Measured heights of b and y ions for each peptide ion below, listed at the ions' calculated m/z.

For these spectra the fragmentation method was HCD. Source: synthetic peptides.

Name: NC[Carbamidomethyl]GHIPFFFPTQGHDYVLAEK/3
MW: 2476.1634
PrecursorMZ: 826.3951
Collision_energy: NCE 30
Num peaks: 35
147.113 17 y(1)
275.081 13 b(2)
276.155 11 y(2)
332.102 4 b(3)
347.193 17 y(3)
413.687 2 b(7)^2+
460.277 12 y(4)
469.161 60 b(4)
487.221 3 b(8)^2+
487.751 8 y(8)^2+
516.261 3 y(9)^2+
559.345 2 y(5)
582.245 73 b(5)
630.815 4 y(11)^2+
679.341 51 y(12)^2+
722.408 9 y(6)
752.875 18 y(13)^2+
826.409 100 y(14)^2+
837.435 8 y(7)
878.388 2 b(15)^2+
948.470 61 y(16)^2+
959.920 6 b(16)^2+
973.435 23 b(8)
1005.012 9 y(17)^2+
1009.454 10 b(17)^2+
1031.516 19 y(9)
1065.996 3 b(18)^2+
1073.542 3 y(18)^2+
1101.515 5 b(19)^2+
1120.503 22 b(9)
1159.574 7 y(10)
1260.622 11 y(11)
1357.675 42 y(12)
1504.743 7 y(13)
1651.812 3 y(14)

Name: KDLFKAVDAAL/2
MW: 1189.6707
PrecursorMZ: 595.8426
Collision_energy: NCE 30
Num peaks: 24
132.102 86 y(1)
203.139 94 y(2)
244.129 43 b(2)
274.176 11 y(3)
352.211 4 b(6)^2+
357.213 32 b(3)
389.203 7 y(4)
401.745 11 b(7)^2+
459.258 42 b(8)^2+
488.271 4 y(5)
494.777 95 b(9)^2+
504.282 58 b(4)
530.295 100 b(10)^2+
559.309 2 y(6)
632.377 39 b(5)
687.404 23 y(7)
703.414 50 b(6)
802.482 46 b(7)
834.472 24 y(8)
917.509 35 b(8)
947.556 20 y(9)
988.546 56 b(9)
1059.583 52 b(10)
1062.583 35 y(10)

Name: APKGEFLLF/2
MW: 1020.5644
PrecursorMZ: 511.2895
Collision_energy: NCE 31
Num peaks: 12
166.086 56 y(1)
169.097 2 b(2)
279.170 25 y(2)
297.192 2 b(3)
315.666 2 b(6)^2+
372.208 6 b(7)^2+
483.256 4 b(5)
630.325 26 b(6)
725.387 3 y(6)
743.409 100 b(7)
853.482 1 y(7)
856.493 31 b(8)

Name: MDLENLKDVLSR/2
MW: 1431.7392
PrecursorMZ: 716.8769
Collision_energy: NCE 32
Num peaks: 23
175.119 15 y(1)
247.075 61 b(2)
262.151 15 y(2)
359.216 2 y(6)^2+
360.159 30 b(3)
375.235 17 y(3)
415.758 2 y(7)^2+
472.780 24 y(8)^2+
474.303 43 y(4)
489.201 13 b(4)
537.301 24 y(9)^2+
589.330 54 y(5)
593.843 100 y(10)^2+
603.244 11 b(5)
651.357 35 y(11)^2+
716.328 9 b(6)
830.509 33 y(7)
944.552 57 y(8)
959.450 9 b(8)
1058.519 4 b(9)
1073.595 30 y(9)
1186.679 11 y(10)
1301.706 7 y(11)

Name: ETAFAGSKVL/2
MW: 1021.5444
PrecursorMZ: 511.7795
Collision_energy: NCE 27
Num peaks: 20
132.102 29 y(1)
231.098 20 b(2)
231.170 12 y(2)
302.135 21 b(3)
359.265 8 y(3)
361.216 16 y(7)^2+
396.698 2 b(8)^2+
396.734 2 y(8)^2+
446.232 3 b(9)^2+
446.297 8 y(4)
449.203 7 b(4)
503.319 83 y(5)
520.240 5 b(5)
574.356 100 y(6)
577.262 1 b(6)
664.294 3 b(7)
721.424 40 y(7)
792.461 35 y(8)
891.457 13 b(9)
893.509 2 y(9)

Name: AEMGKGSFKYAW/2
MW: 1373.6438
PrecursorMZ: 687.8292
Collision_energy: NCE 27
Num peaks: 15
201.087 89 b(2)
205.097 95 y(1)
276.134 37 y(2)
332.127 11 b(3)
550.266 26 b(10)^2+
585.784 100 b(11)^2+
587.789 74 y(10)^2+
652.311 16 y(11)^2+
808.366 16 b(8)
858.414 42 y(7)
936.461 26 b(9)
1043.531 26 y(9)
1099.524 32 b(10)
1170.561 37 b(11)
1174.571 26 y(10)

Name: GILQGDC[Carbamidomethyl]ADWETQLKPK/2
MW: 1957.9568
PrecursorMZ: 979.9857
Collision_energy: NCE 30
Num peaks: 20
147.113 11 y(1)
171.113 39 b(2)
244.166 100 y(2)
284.197 32 b(3)
372.261 30 y(3)
485.345 12 y(4)
584.304 4 b(6)
613.403 5 y(5)
688.337 10 y(11)^2+
714.451 24 y(6)
774.362 16 y(13)^2+
838.391 13 y(14)^2+
843.493 16 y(7)
894.933 20 y(15)^2+
1029.573 35 y(8)
1144.600 20 y(9)
1215.637 18 y(10)
1375.667 18 y(11)
1490.694 5 y(12)
1547.716 33 y(13)

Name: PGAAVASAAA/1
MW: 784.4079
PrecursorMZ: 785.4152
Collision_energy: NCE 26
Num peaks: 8
226.119 5 b(3)
297.156 19 b(4)
396.224 52 b(5)
467.261 56 b(6)
489.267 5 y(6)
554.293 32 b(7)
625.330 70 b(8)
696.367 100 b(9)

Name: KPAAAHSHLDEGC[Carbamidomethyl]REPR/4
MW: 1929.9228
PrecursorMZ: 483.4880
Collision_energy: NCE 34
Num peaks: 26
175.119 15 y(1)
226.155 7 b(2)
272.172 100 y(2)
387.687 21 y(6)^2+
400.712 3 b(8)^2+
401.214 6 y(3)
423.532 12 y(10)^3+
439.266 5 b(5)
452.209 64 y(7)^2+
452.542 9 y(11)^3+
498.229 20 y(12)^3+
509.722 13 y(8)^2+
521.908 15 y(13)^3+
545.587 25 y(14)^3+
566.264 37 y(9)^2+
569.266 35 y(15)^3+
576.325 6 b(6)
601.617 87 y(16)^3+
634.794 41 y(10)^2+
678.310 71 y(11)^2+
746.839 43 y(12)^2+
774.368 6 y(6)
782.358 20 y(13)^2+
817.876 28 y(14)^2+
853.395 28 y(15)^2+
903.410 5 y(7)

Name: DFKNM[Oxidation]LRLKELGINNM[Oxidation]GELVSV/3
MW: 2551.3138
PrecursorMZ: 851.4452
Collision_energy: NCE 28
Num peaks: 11
118.086 11 y(1)
205.118 100 y(2)
304.187 11 y(3)
787.940 20 b(13)^2+
844.961 11 b(14)^2+
901.983 17 b(15)^2+
975.500 9 b(16)^2+
1004.011 9 b(17)^2+
1068.532 71 b(18)^2+
1125.074 71 b(19)^2+
1174.609 34 b(20)^2+

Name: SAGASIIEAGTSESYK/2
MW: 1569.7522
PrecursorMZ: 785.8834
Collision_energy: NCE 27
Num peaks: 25
147.113 4 y(1)
159.076 7 b(2)
216.098 29 b(3)
287.135 22 b(4)
310.176 3 y(2)
374.167 13 b(5)
397.208 7 y(3)
487.251 17 b(6)
526.251 4 y(4)
542.761 2 y(10)^2+
600.335 7 b(7)
613.283 8 y(5)
706.849 1 y(14)^2+
714.330 8 y(6)
729.378 5 b(8)
771.352 42 y(7)
800.415 3 b(9)
842.389 40 y(8)
857.436 1 b(10)
971.432 71 y(9)
1084.516 100 y(10)
1197.600 23 y(11)
1284.632 30 y(12)
1355.669 2 y(13)
1412.690 4 y(14)

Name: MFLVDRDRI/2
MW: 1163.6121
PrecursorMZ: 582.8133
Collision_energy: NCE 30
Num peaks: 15
279.116 100 b(2)
280.169 84 y(4)^2+
288.203 12 y(2)
337.683 11 y(5)^2+
387.217 15 y(6)^2+
392.200 48 b(3)
443.759 47 y(7)^2+
491.269 5 b(4)
517.293 36 y(8)^2+
559.331 30 y(4)
606.296 13 b(5)
674.358 25 y(5)
773.426 15 y(6)
877.424 18 b(7)
886.510 22 y(7)

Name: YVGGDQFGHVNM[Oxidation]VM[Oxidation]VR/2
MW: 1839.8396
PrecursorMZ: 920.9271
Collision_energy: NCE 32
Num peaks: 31
175.119 56 y(1)
263.139 48 b(2)
274.187 27 y(2)
320.160 10 b(3)
377.182 8 b(4)
421.223 25 y(3)
492.209 29 b(5)
520.291 19 y(4)
537.763 12 y(9)^2+
611.297 12 y(10)^2+
620.267 17 b(6)
667.327 23 y(5)
675.326 19 y(11)^2+
732.840 13 y(12)^2+
761.350 17 y(13)^2+
767.336 17 b(7)
781.370 71 y(6)
789.861 90 y(14)^2+
824.357 10 b(8)
839.395 31 y(15)^2+
880.438 100 y(7)
961.416 77 b(9)
1017.497 27 y(8)
1060.485 48 b(10)
1074.518 52 y(9)
1174.528 19 b(11)
1221.587 37 y(10)
1321.563 6 b(12)
1349.645 6 y(11)
1420.631 12 b(13)
1578.715 12 y(14)

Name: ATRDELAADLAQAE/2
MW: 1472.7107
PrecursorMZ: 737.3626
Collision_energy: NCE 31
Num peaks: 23
148.060 20 y(1)
173.092 2 b(2)
219.098 30 y(2)
329.193 2 b(3)
347.156 12 y(3)
379.196 6 b(7)^2+
414.714 7 b(8)^2+
418.193 5 y(4)
444.220 3 b(4)
472.228 56 b(9)^2+
528.770 28 b(10)^2+
531.277 1 y(5)
564.288 10 b(11)^2+
573.263 8 b(5)
628.318 3 b(12)^2+
663.836 14 b(13)^2+
686.347 15 b(6)
757.384 21 b(7)
828.421 20 b(8)
943.448 100 b(9)
1056.532 33 b(10)
1127.569 53 b(11)
1255.628 22 b(12)